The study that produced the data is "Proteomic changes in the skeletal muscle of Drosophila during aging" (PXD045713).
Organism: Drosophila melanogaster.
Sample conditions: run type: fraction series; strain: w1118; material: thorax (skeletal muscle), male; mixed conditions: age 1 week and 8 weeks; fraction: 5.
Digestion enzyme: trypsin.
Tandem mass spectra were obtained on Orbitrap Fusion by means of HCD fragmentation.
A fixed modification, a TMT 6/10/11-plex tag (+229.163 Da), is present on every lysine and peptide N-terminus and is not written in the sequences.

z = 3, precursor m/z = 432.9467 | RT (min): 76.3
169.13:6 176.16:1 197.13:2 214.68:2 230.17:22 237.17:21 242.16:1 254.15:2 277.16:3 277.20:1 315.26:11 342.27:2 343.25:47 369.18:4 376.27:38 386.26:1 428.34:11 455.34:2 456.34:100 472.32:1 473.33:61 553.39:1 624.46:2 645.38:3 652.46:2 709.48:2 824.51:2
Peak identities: 376.27 [y1 +K] | 473.33 [y2 +P] | 237.17 [y2++] | 645.38 [y4 +GD] | 343.25 [b1 +L] | 456.34 [b2 +I] | 553.39 [b3 +P] | 652.46 [b4 +V] | 709.48 [b5 +G] | 824.51 [b6 +D] | 315.26 [a1] | 428.34 [a2] | 624.46 [a4] | 169.13 [internal PV-CO] | 197.13 [internal PV] | 254.15 [internal PVG] | 369.18 [internal PVGD] | 230.17 [cleaved tag]
Interpretation: LIPVGDPK, very high
Modifications: only the fixed ones | Chemical formula: C55[13C]8H107N11[15N]2O15 | Monoisotopic mass: 1295.8219 Da | Bond coverage: 7 of 7 | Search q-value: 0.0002 | Organism: Drosophila melanogaster